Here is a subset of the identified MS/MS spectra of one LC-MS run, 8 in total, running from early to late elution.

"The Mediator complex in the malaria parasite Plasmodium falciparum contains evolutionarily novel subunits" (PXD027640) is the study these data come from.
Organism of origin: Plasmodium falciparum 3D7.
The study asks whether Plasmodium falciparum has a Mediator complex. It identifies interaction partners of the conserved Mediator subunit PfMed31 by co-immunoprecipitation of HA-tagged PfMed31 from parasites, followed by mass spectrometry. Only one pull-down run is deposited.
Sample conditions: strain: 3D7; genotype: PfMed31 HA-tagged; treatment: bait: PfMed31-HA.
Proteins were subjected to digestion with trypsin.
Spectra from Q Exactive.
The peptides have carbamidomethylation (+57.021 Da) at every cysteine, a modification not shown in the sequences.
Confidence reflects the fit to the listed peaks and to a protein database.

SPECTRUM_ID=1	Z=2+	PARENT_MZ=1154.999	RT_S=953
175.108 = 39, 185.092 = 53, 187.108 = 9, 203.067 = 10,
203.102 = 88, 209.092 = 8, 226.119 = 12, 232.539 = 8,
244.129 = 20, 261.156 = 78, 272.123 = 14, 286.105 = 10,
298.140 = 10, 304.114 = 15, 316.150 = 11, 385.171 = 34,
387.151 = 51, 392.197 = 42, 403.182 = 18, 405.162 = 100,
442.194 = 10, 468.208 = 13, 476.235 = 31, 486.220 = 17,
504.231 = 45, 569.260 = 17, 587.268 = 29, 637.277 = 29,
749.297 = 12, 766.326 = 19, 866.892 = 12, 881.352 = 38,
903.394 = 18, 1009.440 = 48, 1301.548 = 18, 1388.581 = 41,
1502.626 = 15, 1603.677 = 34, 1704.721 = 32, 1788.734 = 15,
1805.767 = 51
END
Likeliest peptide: TTSDVTTTNSYEKDENMMNK, high
PTMs: none
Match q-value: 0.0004
Measured neutral mass: 2307.983 Da
Residues whose order the peaks leave open: S3-D4, Y11-E12, N16-M17, N19-K20
Matched peaks: 405.16 (b4) | 203.10 (b2) | 261.16 (y2) | 185.09 (b2-H2O) | 1805.77 (y15) | 387.15 (b4-H2O) | 1009.44 (y8) | 504.23 (b5) | 392.20 (y3) | 1388.58 (y11) | 175.11 (a2) | 881.35 (y7) | 1603.68 (y13) | 1704.72 (y14) | 476.24 (a5) | 637.28 (y5) | 587.27 (b6-H2O) | 244.13 (y2-NH3) | 766.33 (y6) | 403.18 (TSDV internal) | 1301.55 (y10) | 903.39 (y15^2+) | 486.22 (b5-H2O) | 1788.73 (y15-NH3) | 1502.63 (y12) | 304.11 (TSD internal) | 272.12 (b3-H2O) | 749.30 (y6-NH3) | 316.15 (DVT internal) | 298.14 (DVT-H2O internal) | 203.07 (SD internal) | 286.11 (TSD-H2O internal)

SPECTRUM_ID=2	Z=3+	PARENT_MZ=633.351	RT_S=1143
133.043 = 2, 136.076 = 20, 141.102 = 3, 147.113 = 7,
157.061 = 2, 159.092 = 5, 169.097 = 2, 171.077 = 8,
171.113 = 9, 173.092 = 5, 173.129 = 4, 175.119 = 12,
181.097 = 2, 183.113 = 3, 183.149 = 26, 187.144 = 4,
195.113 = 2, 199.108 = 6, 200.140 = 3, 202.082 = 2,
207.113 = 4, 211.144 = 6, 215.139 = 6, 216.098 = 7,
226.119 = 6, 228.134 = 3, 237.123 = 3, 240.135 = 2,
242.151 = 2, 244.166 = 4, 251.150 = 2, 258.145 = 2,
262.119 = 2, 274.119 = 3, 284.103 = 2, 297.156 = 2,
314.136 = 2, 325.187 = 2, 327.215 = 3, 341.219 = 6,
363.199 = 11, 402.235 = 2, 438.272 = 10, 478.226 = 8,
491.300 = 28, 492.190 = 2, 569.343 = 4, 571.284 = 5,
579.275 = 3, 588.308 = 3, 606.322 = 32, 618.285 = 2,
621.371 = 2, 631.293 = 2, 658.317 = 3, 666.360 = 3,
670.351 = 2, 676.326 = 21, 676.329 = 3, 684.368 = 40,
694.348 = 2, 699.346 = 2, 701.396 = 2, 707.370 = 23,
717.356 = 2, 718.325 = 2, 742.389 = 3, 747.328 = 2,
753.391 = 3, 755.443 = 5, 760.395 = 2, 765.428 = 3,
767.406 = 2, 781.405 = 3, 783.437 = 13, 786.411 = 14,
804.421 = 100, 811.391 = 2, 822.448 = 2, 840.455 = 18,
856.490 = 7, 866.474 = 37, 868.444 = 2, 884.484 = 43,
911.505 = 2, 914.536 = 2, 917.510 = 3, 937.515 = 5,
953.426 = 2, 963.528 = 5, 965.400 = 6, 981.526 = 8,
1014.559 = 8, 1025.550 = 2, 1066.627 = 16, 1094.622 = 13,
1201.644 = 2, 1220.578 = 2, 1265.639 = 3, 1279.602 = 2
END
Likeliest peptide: IGRIEDVTPIPTDSTRK, high
PTMs: none
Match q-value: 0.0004
Measured neutral mass: 1897.031 Da
Residues whose order the peaks leave open: I1-G2, I4-E5, D13-R16
Matched peaks: 804.42 (y7) | 884.48 (b8) | 684.37 (b6) | 866.47 (b8-H2O) | 606.32 (y5) | 183.15 (PI-CO internal) | 707.37 (y6) | 1066.63 (a10) | 786.41 (y14^2+) | 783.44 (b7) | 1094.62 (b10) | 171.11 (b2) | 1014.56 (y9) | 147.11 (y1) | 856.49 (a8) | 211.14 (PI internal) | 199.11 (TP internal) | 755.44 (a7) | 963.53 (b9-H2O) | 569.34 (b5) | 658.32 (PTDSTR internal) | 327.22 (b3) | 765.43 (b7-H2O) | 588.31 (y5-H2O) | 917.51 (y8) | 666.36 (b6-H2O) | 181.10 (TP-H2O internal) | 314.14 (PTD internal)

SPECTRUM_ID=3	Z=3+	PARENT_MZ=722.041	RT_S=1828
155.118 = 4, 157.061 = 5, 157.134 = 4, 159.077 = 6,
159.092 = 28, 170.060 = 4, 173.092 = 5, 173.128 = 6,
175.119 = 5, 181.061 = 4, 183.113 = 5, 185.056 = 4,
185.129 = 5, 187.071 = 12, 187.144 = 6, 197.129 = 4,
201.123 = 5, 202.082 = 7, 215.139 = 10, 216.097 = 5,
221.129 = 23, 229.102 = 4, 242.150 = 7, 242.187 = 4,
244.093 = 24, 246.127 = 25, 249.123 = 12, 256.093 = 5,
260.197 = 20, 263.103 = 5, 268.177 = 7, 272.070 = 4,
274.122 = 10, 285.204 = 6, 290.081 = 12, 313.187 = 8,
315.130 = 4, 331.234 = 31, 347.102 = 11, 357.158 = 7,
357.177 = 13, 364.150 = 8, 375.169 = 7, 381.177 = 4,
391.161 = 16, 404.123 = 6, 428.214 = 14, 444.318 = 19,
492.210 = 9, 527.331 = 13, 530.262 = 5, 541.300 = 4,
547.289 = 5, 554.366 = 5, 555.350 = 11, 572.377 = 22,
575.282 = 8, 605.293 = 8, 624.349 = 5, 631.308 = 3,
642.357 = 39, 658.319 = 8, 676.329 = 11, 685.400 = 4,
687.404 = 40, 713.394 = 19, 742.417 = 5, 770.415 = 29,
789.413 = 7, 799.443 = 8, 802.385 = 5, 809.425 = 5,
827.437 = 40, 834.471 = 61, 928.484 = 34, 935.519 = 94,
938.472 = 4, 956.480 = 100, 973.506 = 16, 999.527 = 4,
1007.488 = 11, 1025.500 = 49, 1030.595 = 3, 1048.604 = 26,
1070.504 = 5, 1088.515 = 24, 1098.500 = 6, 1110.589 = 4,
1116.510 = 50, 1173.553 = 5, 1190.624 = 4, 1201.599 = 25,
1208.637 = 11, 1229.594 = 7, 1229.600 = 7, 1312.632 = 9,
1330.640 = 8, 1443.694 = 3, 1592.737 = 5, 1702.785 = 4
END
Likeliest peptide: KRIEDAGGECLTFDQLALK, high
PTMs: only the fixed ones
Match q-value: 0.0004
Measured neutral mass: 2163.101 Da
Residues whose order the peaks leave open: K1-R2, I3-E4, L18-K19
Matched peaks: 956.48 (b9) | 935.52 (y8) | 834.47 (y7) | 1116.51 (b10) | 827.44 (b8) | 687.40 (y6) | 642.36 (b5) | 928.48 (a9) | 331.23 (y3) | 770.42 (b7) | 1048.60 (y9) | 1201.60 (a11) | 246.13 (CL-CO internal) | 1088.52 (a10) | 244.09 (DQ internal) | 221.13 (TF-CO internal) | 572.38 (y5) | 260.20 (y2) | 713.39 (b6) | 444.32 (y4) | 391.16 (FDQ internal) | 428.21 (DQLA internal) | 527.33 (b4) | 357.18 (DQL internal) | 249.12 (TF internal) | 187.07 (DA internal) | 290.08 (EC internal) | 347.10 (GEC internal) | 555.35 (y5-NH3) | 1208.64 (y10) | 274.12 (CL internal) | 215.14 (LT internal) | 1312.63 (b12-H2O) | 492.21 (TFDQ internal) | 799.44 (a8) | 313.19 (QLA internal) | 1330.64 (b12) | 364.15 (TFD internal) | 268.18 (b2-NH3) | 375.17 (CLT internal) | 1229.59 (b11) | 242.15 (QL internal) | 357.16 (CLT-H2O internal) | 285.20 (b2) | 159.08 (DA-CO internal) | 187.14 (LT-CO internal) | 404.12 (GGEC internal) | 1098.50 (b10-H2O) | 1592.74 (b14) | 809.43 (b8-H2O) | 185.13 (LA internal) | 624.35 (b5-H2O) | 263.10 (FD internal) | 216.10 (DQ-CO internal) | 742.42 (a7) | 272.07 (EC-H2O internal) | 1190.62 (y10-H2O) | 685.40 (a6) | 197.13 (LT-H2O internal) | 315.13 (AGGE internal) | 157.13 (LA-CO internal) | 938.47 (b9-H2O) | 242.19 (y2-H2O) | 1702.79 (b15-H2O) | 1030.60 (y9-H2O)

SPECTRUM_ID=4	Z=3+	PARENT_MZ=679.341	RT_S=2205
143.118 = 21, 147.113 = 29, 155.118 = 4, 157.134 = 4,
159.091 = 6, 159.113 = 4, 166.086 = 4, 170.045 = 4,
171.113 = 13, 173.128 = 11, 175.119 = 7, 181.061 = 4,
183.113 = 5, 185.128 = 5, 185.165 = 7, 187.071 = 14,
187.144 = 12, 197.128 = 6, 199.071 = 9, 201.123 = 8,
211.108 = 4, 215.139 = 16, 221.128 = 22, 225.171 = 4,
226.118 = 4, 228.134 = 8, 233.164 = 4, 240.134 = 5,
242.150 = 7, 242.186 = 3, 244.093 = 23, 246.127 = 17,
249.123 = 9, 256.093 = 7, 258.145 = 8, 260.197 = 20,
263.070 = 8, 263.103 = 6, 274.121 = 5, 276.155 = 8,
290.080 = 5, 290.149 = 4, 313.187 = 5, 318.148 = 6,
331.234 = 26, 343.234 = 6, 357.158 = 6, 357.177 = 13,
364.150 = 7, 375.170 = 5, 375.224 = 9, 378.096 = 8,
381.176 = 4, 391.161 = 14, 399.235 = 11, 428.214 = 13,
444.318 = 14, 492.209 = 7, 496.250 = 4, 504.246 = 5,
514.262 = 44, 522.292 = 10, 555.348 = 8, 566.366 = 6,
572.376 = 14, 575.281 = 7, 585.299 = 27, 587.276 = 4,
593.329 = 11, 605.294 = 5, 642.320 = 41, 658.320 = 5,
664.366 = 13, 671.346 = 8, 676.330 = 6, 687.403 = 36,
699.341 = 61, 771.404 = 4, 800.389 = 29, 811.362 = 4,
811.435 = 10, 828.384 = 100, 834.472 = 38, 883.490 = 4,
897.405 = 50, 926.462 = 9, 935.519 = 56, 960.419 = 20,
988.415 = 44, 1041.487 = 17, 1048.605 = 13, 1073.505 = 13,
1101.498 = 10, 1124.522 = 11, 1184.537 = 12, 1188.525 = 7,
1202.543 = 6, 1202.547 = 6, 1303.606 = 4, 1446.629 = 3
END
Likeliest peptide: RIEDAGGECLTFDQLALK, high
PTMs: only the fixed ones
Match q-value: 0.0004
Measured neutral mass: 2035.001 Da
Residues whose order the peaks leave open: R1-E3
Matched peaks: 828.38 (b8) | 699.34 (b7) | 935.52 (y8) | 514.26 (b4) | 988.42 (b9) | 642.32 (b6) | 834.47 (y7) | 687.40 (y6) | 147.11 (y1) | 800.39 (a8) | 585.30 (b5) | 331.23 (y3) | 244.09 (DQ internal) | 960.42 (a9) | 260.20 (y2) | 246.13 (CL-CO internal) | 215.14 (LT internal) | 187.07 (DA internal) | 572.38 (y5) | 444.32 (y4) | 391.16 (FDQ internal) | 1073.51 (a10) | 428.21 (DQLA internal) | 357.18 (DQL internal) | 1048.61 (y9) | 187.14 (LT-CO internal) | 1184.54 (b11-H2O) | 399.24 (b3) | 1101.50 (b10) | 249.12 (b4-NH3^2+) | 555.35 (y5-NH3) | 671.35 (a7) | 364.15 (TFD internal) | 242.15 (QL internal) | 492.21 (TFDQ internal) | 357.16 (CLT-H2O internal) | 263.10 (FD internal) | 197.13 (LT-H2O internal) | 1202.55 (b11) | 313.19 (QLA internal) | 504.25 (FDQL internal) | 375.17 (CLT internal) | 274.12 (CL internal) | 185.13 (LA internal) | 290.08 (EC internal) | 811.36 (b8-NH3) | 496.25 (b4-H2O) | 157.13 (LA-CO internal) | 242.19 (y2-H2O) | 1446.63 (b13-H2O)

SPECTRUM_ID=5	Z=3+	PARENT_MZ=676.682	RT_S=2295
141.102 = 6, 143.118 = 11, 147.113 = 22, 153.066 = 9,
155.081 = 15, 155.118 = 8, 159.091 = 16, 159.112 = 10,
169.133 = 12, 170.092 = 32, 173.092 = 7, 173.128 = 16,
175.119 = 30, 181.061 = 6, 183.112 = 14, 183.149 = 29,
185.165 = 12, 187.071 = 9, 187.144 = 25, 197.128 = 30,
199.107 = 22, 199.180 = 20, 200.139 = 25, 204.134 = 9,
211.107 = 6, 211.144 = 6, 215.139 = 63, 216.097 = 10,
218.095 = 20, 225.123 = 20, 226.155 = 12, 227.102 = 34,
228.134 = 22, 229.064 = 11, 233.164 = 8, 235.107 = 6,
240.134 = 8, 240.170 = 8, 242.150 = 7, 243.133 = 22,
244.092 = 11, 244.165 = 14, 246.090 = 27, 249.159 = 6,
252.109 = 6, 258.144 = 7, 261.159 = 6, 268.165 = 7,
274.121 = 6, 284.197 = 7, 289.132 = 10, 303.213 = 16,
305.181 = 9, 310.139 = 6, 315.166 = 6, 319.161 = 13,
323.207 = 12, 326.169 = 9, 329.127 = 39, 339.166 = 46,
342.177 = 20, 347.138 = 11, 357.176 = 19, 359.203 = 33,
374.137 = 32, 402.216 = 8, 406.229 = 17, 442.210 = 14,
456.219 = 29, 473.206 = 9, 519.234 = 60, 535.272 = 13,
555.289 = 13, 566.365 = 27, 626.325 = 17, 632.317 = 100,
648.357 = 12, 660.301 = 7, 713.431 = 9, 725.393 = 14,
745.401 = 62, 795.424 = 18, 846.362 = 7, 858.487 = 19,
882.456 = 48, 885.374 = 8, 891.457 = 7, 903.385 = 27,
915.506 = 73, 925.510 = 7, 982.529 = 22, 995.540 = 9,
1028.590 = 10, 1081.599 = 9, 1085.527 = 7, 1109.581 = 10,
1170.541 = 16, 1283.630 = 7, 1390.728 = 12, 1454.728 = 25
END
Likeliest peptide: CKLEEGEGPIGLIICPSR, high
PTMs: only the fixed ones
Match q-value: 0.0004
Measured neutral mass: 2027.024 Da
Residues whose order the peaks leave open: C1-K2, G6-E7, P16-S17
Matched peaks: 632.32 (y5) | 915.51 (y8) | 745.40 (y6) | 519.23 (y4) | 359.20 (y3) | 175.12 (y1) | 903.39 (b8) | 342.18 (y3-NH3) | 858.49 (y7) | 1170.54 (b11) | 244.09 (GEG internal) | 1028.59 (y9) | 289.13 (b2) | 885.37 (b8-H2O) | 402.22 (b3) | 268.17 (GPI internal) | 1283.63 (b12) | 846.36 (b7) | 284.20 (IGL internal) | 660.30 (b5)

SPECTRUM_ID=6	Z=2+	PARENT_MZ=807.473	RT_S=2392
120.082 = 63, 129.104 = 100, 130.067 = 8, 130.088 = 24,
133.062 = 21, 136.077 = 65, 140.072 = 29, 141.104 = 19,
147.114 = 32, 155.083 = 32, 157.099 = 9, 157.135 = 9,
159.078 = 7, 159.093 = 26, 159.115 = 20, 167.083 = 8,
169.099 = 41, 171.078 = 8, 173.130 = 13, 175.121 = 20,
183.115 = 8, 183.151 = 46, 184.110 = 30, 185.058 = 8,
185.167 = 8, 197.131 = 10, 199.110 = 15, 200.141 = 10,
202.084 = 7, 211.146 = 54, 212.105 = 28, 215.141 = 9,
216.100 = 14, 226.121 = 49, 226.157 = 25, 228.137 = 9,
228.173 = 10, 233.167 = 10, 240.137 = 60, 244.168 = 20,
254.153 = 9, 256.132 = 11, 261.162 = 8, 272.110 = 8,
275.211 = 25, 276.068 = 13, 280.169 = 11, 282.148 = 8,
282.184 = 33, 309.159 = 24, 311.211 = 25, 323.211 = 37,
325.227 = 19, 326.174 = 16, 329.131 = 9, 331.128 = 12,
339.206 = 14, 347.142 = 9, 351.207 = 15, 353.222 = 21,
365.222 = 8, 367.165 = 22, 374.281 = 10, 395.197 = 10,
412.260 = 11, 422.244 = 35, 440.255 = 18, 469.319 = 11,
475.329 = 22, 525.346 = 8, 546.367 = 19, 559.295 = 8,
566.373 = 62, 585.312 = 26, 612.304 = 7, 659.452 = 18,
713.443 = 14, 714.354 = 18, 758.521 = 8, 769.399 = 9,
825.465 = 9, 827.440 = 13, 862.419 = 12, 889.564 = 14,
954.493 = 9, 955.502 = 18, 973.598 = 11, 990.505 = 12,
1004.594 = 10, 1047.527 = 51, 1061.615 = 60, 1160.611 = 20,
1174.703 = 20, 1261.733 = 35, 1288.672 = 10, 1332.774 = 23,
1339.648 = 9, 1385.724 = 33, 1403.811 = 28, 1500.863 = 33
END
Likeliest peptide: LPAASLGDMVLATVKK, fairly high
PTMs: none
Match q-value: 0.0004
Measured neutral mass: 1612.931 Da
Residues whose order the peaks leave open: none
Matched peaks: 129.10 (y1-H2O) | 1061.62 (y10) | 240.14 (PAA internal) | 211.15 (b2) | 183.15 (a2) | 1261.73 (y12) | 422.24 (b5-H2O) | 282.18 (b3) | 1500.86 (y15) | 147.11 (y1) | 1403.81 (y14) | 275.21 (y2) | 130.09 (y1-NH3) | 1332.77 (y13) | 475.33 (y4) | 353.22 (b4) | 1174.70 (y11) | 325.23 (a4) | 546.37 (y5) | 955.50 (b10) | 440.26 (b5) | 659.45 (y6) | 889.56 (y8) | 412.26 (a5) | 1004.59 (y9) | 374.28 (y3) | 758.52 (y7)

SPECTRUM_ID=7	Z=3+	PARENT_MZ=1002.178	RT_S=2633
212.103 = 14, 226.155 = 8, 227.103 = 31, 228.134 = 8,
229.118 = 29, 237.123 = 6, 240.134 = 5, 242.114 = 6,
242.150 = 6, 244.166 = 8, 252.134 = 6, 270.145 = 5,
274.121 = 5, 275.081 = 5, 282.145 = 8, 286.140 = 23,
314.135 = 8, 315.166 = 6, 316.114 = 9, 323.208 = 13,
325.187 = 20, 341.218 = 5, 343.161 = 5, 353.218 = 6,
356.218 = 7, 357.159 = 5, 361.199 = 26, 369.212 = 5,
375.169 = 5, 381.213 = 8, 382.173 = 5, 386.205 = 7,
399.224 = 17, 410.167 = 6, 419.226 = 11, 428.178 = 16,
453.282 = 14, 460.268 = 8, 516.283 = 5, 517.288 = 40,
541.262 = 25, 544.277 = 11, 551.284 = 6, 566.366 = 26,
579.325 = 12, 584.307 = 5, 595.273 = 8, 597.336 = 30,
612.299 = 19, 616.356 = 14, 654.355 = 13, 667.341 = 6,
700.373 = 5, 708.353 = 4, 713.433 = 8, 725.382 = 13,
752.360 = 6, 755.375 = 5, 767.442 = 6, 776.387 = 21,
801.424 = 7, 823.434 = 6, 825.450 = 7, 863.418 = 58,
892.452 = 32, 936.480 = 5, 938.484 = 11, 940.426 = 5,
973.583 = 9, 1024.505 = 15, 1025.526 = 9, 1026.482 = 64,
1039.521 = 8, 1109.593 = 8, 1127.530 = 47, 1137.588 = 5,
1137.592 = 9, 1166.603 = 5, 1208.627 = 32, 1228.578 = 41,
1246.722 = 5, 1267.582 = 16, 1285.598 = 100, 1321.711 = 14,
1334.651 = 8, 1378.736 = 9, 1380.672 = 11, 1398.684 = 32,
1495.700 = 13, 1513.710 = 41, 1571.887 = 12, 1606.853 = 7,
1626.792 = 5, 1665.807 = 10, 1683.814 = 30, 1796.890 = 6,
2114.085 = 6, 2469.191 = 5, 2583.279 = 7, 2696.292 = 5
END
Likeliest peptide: GSKPNLPESNIAIGIDLGTTYSCVGVWR, high
PTMs: only the fixed ones
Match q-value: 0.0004
Measured neutral mass: 3003.512 Da
Residues whose order the peaks leave open: G1-L6, P7-E8, S9-N10, W27-R28
Matched peaks: 1285.60 (y11) | 1026.48 (y8) | 863.42 (y7) | 1127.53 (y9) | 1228.58 (y10) | 1513.71 (y13) | 517.29 (y4) | 1208.63 (b12) | 1398.68 (y12) | 892.45 (b9-H2O) | 227.10 (PE internal) | 597.34 (b6) | 1683.81 (y15) | 229.12 (ID internal) | 361.20 (y2) | 541.26 (PESNI internal) | 286.14 (GID internal) | 776.39 (y6) | 325.19 (PNL internal) | 612.30 (PESNIA internal) | 399.22 (IGID internal) | 1267.58 (y11-H2O) | 428.18 (PESN internal) | 1024.51 (b10) | 616.36 (y5) | 212.10 (PN internal) | 453.28 (KPNL internal) | 1321.71 (b13) | 1495.70 (y13-H2O) | 579.33 (b6-H2O) | 1380.67 (y12-H2O) | 1665.81 (y15-H2O) | 1378.74 (b14) | 460.27 (y3) | 228.13 (NL internal) | 226.16 (KP internal) | 1039.52 (y19-NH3^2+) | 1109.59 (a11) | 314.14 (PES internal) | 1606.85 (b16) | 386.21 (SNIA internal) | 242.15 (AIG internal) | 1796.89 (y16) | 315.17 (SNI internal) | 551.28 (PNLPE internal) | 823.43 (b8) | 1137.59 (b11) | 1626.79 (y14)

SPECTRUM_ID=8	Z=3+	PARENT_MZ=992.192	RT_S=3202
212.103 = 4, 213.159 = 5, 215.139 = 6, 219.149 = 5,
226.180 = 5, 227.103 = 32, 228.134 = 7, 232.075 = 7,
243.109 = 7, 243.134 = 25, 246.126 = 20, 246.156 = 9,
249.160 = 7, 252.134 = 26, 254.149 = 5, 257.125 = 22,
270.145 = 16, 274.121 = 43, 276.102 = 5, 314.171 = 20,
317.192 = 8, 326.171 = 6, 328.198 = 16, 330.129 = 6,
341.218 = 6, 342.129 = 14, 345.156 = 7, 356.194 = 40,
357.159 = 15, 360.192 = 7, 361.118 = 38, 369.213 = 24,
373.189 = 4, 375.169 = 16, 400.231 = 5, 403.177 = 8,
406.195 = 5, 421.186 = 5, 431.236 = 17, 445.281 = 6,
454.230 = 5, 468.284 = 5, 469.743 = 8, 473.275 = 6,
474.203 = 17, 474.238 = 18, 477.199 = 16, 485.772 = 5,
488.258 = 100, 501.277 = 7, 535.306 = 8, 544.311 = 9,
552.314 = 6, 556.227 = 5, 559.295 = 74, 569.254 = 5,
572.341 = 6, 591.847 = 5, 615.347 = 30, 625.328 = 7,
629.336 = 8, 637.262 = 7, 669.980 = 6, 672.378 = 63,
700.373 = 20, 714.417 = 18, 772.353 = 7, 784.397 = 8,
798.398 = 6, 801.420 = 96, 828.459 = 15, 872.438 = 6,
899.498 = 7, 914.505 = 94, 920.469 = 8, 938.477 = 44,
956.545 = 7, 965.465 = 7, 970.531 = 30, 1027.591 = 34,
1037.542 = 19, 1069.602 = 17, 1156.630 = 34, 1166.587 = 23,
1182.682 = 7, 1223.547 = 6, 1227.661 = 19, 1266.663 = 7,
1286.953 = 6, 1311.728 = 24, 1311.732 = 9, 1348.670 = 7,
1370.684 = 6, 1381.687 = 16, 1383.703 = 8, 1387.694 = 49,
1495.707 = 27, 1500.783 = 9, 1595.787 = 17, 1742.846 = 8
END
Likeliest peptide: VGAGAPVYLAAVLEYLCAEILELAGNAAR, high
PTMs: only the fixed ones
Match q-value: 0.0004
Measured neutral mass: 2973.554 Da
Residues whose order the peaks leave open: V1-A3, G4-A5, P6-V7, Y8-L9, A28-R29
Matched peaks: 488.26 (y5) | 801.42 (y8) | 914.51 (y9) | 559.30 (y6) | 672.38 (y7) | 1387.69 (y13) | 274.12 (LC internal) | 356.19 (b5) | 361.12 (CAE internal) | 1156.63 (y11) | 1027.59 (y10) | 970.53 (b11) | 615.35 (PVYLAA internal) | 243.13 (LE internal) | 257.13 (NAA internal) | 246.13 (LC-CO internal) | 314.17 (AEI internal) | 1227.66 (y12) | 1069.60 (b12) | 474.20 (LCAE internal) | 431.24 (y4) | 328.20 (a5) | 828.46 (b9) | 246.16 (y2) | 544.31 (PVYLA internal) | 1311.73 (b14) | 1500.78 (y14) | 784.40 (y8-NH3) | 317.19 (y3) | 232.08 (CA internal) | 228.13 (b3) | 243.11 (AGN internal) | 345.16 (LCA internal) | 360.19 (PVY internal) | 899.50 (b10) | 1182.68 (b13) | 1370.68 (y13-NH3) | 215.14 (LE-CO internal) | 552.31 (b7) | 473.28 (PVYL internal) | 406.20 (LEY internal) | 213.16 (VL internal)